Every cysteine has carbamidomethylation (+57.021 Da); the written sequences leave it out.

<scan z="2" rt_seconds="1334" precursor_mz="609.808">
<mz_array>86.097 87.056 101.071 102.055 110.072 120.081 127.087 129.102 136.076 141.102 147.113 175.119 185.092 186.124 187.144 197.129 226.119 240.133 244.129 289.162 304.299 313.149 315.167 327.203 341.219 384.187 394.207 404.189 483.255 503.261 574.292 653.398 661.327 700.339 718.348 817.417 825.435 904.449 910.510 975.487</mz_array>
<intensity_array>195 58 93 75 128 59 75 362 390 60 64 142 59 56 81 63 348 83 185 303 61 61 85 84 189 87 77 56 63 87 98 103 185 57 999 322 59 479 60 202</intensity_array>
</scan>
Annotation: 175.119 (y1 +R) | 289.162 (y2 +N) | 404.189 (y3 +D) | 503.261 (y4 +V) | 574.292 (y5 +A) | 661.327 (y6 +S) | 718.348 (y7 +G) | 817.417 (y8 +V) | 904.449 (y9 +S) | 975.487 (y10 +A) | 244.129 (b3 +GSV) | 315.167 (b4 +A) | 700.339 (y7-H2O) | 226.119 (b3-H2O) | 384.187 (b5-H2O) | 483.255 (b6-H2O) | 87.056 (Imm-N)
Proposed sequence: GSVASVGSAVDNR
Match confidence: 99%
Molecular formula: C48H83N17O20
Theoretical neutral mass: 1217.6000 Da
Explained intensity: 60%
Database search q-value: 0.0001
Protein's organism: Toxoplasma gondii

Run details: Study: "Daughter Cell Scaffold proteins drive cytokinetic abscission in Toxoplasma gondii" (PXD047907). Sample origin: Toxoplasma gondii GT1. The sample: material: tachyzoites. Proteins were subjected to digestion with trypsin. The data come from Q Exactive.